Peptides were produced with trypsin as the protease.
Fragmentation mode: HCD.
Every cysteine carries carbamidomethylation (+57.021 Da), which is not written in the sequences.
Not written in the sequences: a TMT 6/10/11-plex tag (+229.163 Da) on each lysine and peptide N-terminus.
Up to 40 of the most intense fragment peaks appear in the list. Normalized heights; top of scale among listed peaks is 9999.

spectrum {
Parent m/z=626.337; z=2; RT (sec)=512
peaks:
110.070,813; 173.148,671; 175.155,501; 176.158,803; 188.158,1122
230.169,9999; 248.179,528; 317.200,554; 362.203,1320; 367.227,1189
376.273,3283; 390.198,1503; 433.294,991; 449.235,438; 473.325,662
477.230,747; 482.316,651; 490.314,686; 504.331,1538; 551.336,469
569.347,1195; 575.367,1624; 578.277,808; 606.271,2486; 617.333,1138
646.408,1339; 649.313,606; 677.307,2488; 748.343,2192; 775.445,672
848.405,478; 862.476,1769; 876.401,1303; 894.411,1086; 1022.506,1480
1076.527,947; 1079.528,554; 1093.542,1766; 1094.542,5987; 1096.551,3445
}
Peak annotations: y(1) +K at 376.273, y(2) +Q at 504.331, y(3) +A at 575.367, y(4) +A at 646.408, y(5) +E at 775.445, y(6) +S at 862.476, b(1) +C at 390.198, b(2) +S at 477.230, b(3) +E at 606.271, b(4) +A at 677.307, b(5) +A at 748.343, b(6) +Q at 876.401, a(1) at 362.203, a(2) at 449.235, a(3) at 578.277, a(4) at 649.313, a(6) at 848.405, parent-H2O++ at 617.333, tag ion at 230.169
Call: CSEAAQK (0.99)
Mods: only the fixed ones | Formula: C46[13C]8H92N12[15N]2O17S | Intensity explained: 58% | Bonds covered: 6 of 6 | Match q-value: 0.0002